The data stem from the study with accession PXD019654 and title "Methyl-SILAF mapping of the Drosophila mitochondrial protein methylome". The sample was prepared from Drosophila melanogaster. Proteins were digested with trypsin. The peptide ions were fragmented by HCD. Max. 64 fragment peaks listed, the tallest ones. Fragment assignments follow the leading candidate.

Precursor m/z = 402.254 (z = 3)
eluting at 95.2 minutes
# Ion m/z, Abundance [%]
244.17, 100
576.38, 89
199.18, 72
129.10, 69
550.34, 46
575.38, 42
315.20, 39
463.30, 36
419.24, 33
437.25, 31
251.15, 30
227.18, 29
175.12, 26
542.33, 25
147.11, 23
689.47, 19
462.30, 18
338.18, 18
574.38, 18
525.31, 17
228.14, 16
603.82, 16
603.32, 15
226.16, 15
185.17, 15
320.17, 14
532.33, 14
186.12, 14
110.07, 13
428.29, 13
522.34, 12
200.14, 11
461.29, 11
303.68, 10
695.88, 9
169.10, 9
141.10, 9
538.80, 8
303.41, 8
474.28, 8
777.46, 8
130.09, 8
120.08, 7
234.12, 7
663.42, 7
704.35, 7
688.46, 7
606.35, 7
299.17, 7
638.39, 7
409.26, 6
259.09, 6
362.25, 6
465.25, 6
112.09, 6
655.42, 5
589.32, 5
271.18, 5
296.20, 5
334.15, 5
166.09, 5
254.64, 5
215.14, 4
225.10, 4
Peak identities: 147.11 is y1; 244.17 is y2; 315.20 is y3; 428.29 is y4; 542.33 is y5; 655.42 is y6; 251.15 is b2; 338.18 is b3; 437.25 is b4; 550.34 is b5; 663.42 is b6; 777.46 is b7; 129.10 is y1-H2O; 130.09 is y1-NH3; 226.16 is y2-H2O; 525.31 is y5-NH3; 638.39 is y6-NH3; 320.17 is b3-H2O; 419.24 is b4-H2O; 532.33 is b5-H2O; 409.26 is a4; 522.34 is a5; 299.17 is internal NIA; 110.07 is imm(H)
Possible identities:
  LHSVLLNIAPK (0.99)
Mods: none
Elemental formula: C56H97N15O14
Theoretical neutral mass: 1203.7339 Da
Bonds covered: 9 of 10
Precursor neutral mass: 1203.740 Da